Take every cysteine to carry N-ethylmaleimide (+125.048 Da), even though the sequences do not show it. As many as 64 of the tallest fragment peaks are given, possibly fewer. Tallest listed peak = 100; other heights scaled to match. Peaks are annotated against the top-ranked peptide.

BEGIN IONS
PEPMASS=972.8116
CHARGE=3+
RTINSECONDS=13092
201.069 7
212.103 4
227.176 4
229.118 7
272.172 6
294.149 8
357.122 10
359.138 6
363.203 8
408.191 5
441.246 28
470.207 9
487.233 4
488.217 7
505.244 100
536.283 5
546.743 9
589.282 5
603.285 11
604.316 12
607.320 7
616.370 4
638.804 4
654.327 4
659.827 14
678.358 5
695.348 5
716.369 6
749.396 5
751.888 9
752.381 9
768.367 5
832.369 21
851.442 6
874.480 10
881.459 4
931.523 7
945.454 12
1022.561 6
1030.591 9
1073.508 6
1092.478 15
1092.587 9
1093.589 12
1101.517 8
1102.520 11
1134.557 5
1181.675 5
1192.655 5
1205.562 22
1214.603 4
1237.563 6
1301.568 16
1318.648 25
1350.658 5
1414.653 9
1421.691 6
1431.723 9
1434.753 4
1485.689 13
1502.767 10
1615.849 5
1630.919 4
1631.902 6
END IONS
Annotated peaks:
m/z 294.15: y2 +M[+15.9949]K
m/z 408.19: y3 +N
m/z 505.24: y4 +P
m/z 604.32: y5 +V
m/z 832.37: y6 +C
m/z 945.45: y7 +L
m/z 1073.51: y8 +Q
m/z 1301.57: y9 +C
m/z 1414.65: y10 +L
m/z 1485.69: y11 +A
m/z 212.10: b4++
m/z 536.28: b5 +I
m/z 607.32: b6 +A
m/z 678.36: b7 +A
m/z 749.40: b8 +A
m/z 1092.48: b10 +CD
m/z 546.74: b10++
m/z 1205.56: b11 +L
m/z 603.29: b11++
m/z 1318.65: b12 +L
m/z 659.83: b12++
m/z 1431.72: b13 +I
m/z 716.37: b13++
m/z 1502.77: b14 +A
m/z 751.89: b14++
m/z 1615.85: b15 +L
m/z 441.25: y4-CH4SO
m/z 487.23: y4-H2O
m/z 488.22: y4-NH3
m/z 768.37: y6-CH4SO
m/z 881.46: y7-CH4SO
m/z 1237.56: y9-CH4SO
m/z 1350.66: y10-CH4SO
m/z 1421.69: y11-CH4SO
m/z 227.18: internal LL
m/z 229.12: internal DL
m/z 357.12: internal CQ
m/z 359.14: internal PNM[+15.9949]
m/z 470.21: internal LCQ
Candidate: SPHTIAAACDLLIALCQLCVPNM[+15.9949]K (99%)
Mods: oxidation on M23
Formula: C127H206N32O38S4
Calculated monoisotopic mass: 2915.4054 Da
Error: +2.6 ppm
Matched intensity: 74%
Backbone bonds with an ion: 18 of 23
Measured neutral mass: 2915.413 Da

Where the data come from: Source species: Drosophila melanogaster. Sample conditions: strain: S2R+; material: cells; genotype: control knockdown (lacZ dsRNA). Protease used: trypsin. The mass spectrometer used was Q Exactive Plus, with HCD as the fragmentation method.